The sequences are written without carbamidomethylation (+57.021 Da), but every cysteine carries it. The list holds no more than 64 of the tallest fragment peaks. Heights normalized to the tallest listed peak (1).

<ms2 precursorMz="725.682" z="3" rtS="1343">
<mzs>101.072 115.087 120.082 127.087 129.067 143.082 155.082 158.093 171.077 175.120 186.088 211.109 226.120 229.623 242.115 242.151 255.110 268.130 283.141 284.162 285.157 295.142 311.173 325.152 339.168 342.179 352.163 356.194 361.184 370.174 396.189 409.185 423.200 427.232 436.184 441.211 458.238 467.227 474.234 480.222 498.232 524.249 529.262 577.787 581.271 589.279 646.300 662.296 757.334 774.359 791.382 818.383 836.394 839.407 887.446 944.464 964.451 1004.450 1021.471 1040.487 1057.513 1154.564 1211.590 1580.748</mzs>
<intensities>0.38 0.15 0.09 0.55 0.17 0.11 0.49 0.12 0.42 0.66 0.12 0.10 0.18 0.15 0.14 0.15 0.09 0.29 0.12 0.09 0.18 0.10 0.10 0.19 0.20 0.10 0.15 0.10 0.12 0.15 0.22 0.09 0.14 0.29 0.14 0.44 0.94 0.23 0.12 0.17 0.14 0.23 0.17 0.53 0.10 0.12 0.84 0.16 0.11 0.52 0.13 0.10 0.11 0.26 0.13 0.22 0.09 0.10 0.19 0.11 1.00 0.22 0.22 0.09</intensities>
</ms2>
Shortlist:
#1 GASGPAGPP(+15.99)GAQGPP(+15.99)GLQGMPGER, 0.70
Observed mass: 2174.024 Da
Peaks accounted for: [(101.07, "a2"), (127.09, "internal GP-CO"), (129.07, "b2"), (143.08, "internal P(+15.99)G-CO"), (155.08, "internal GP"), (158.09, "y1-NH3"), (171.08, "internal P(+15.99)G"), (175.12, "y1"), (186.09, "internal QG"), (211.11, "internal PP(+15.99)"), (226.12, "internal GPA"), (229.62, "y4++"), (242.12, "internal SGP"), (242.15, "internal LQ"), (255.11, "b4-H2O"), (268.13, "internal GPP(+15.99)"), (283.14, "internal QGP"), (284.16, "internal P(+15.99)GL"), (295.14, "y5++"), (325.15, "internal GPP(+15.99)G"), (339.17, "internal AGPP(+15.99)"), (342.18, "a5"), (352.16, "b5-H2O"), (356.19, "internal GLQG"), (361.18, "y3"), (370.17, "b5"), (396.19, "internal QGPP(+15.99)"), (423.20, "b6-H2O"), (441.21, "b6"), (458.24, "y4"), (467.23, "internal PP(+15.99)GAQ"), (480.22, "b7-H2O"), (498.23, "b7"), (524.25, "internal PP(+15.99)GAQG"), (529.26, "y10++"), (577.79, "y11++"), (589.28, "y5"), (646.30, "y6"), (757.33, "y7-NH3"), (774.36, "y7"), (818.38, "b11-H2O"), (836.39, "b11"), (839.41, "y17++"), (887.45, "y8"), (944.46, "y9"), (964.45, "b12"), (1004.45, "b13-NH3"), (1021.47, "b13"), (1040.49, "y10-NH3"), (1057.51, "y10"), (1154.56, "y11"), (1211.59, "y12"), (1580.75, "y16")]

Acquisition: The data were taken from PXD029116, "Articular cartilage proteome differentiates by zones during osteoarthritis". Origin (species): Homo sapiens. Experimental condition: material: articular cartilage; extract: middle zone. Proteins were proteolysed with trypsin. Instrument for these spectra: Q Exactive.